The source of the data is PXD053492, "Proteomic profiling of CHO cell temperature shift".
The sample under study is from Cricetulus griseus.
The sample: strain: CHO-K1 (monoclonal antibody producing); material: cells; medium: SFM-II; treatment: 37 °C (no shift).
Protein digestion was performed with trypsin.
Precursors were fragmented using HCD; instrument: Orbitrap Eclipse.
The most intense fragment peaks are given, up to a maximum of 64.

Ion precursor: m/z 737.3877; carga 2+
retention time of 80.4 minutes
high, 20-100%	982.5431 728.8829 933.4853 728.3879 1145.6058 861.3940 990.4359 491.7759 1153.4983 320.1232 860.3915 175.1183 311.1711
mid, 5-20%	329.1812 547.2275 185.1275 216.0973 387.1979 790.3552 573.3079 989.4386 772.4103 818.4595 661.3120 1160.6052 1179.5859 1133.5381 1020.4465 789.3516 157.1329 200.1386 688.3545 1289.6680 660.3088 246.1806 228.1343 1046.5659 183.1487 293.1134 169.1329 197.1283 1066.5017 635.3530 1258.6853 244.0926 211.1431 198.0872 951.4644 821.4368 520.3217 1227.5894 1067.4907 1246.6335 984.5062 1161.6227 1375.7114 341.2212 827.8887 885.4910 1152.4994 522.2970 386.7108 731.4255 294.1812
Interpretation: IAENLDSSELAALK
Match confidence: 90%
Modified residues: none; Error: -7.7 ppm; Share of listed intensity explained: 19%; Protein: Caspase-8 (Casp8, B2CMK5); Measured neutral mass: 1472.761 Da; Residues whose order the peaks leave open: I1-A2, S8-K14
Peak identities:
- 731.4255: y7
- 818.4595: y8
- 933.4853: y9
- 1046.5659: y10
- 1160.6052: y11
- 185.1275: b2
- 157.1329: a2
- 728.3879: precursor-H2O²⁺
- 728.8829: precursor-NH3²⁺
Probable second peptide in the scan: DGFYEAELC[+57.0215]PDR/2 at m/z 736.31, with y1 175.1183, b3 320.1232, y3 387.1979, y4 547.2275, y5 660.3088, y6 789.3516, y7 860.3915, y9 1152.4994